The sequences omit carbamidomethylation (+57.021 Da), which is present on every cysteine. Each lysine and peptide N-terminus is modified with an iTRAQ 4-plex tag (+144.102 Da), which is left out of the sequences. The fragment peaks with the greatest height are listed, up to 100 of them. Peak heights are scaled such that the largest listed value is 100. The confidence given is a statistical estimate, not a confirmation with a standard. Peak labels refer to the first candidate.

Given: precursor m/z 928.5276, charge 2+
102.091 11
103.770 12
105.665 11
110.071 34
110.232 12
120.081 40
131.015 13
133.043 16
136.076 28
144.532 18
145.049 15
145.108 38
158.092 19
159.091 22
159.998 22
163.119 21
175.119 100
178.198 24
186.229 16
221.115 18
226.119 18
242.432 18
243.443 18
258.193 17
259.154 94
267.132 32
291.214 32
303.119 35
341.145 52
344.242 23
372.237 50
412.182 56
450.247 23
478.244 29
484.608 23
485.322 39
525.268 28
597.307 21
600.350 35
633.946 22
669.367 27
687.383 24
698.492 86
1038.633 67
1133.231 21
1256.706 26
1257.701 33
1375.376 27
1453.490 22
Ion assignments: 175.119 (y1), 698.492 (y6), 1038.633 (y9), 1256.706 (y11), 259.154 (b1), 372.237 (b2), 485.322 (b3), 600.350 (b4), 687.383 (b5), 158.092 (y1-NH3), 669.367 (b5-H2O), 344.242 (a2), 341.145 (internal PQD), 412.182 (internal PQDA), 525.268 (internal PQDAI), 145.108 (intact tag), 1257.701 (y11 M+1)
Hits:
#1 NLLDSMPQDAIILLR, probability 99%
Modifications: only the fixed ones | Molecular formula: C79[13C]3H142N21[15N]O24S | Calculated monoisotopic mass: 1855.0359 Da | Intensity explained: 54% | Bonds covered: 8 of 14 | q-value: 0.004 | Protein: Protein O-mannosyl-transferase TMEM260 (Tmem260, Q8BMD6) | Location: 421-435 | Organism: Mus musculus | Measured neutral mass: 1855.041 Da

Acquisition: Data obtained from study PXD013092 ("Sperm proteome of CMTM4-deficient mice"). The biological source of the sample is Mus musculus. Conditions of this sample: material: sperm; itraq mix: Cmtm4 knockout and wild type. The peptides result from digestion with trypsin. Measured on Q Exactive.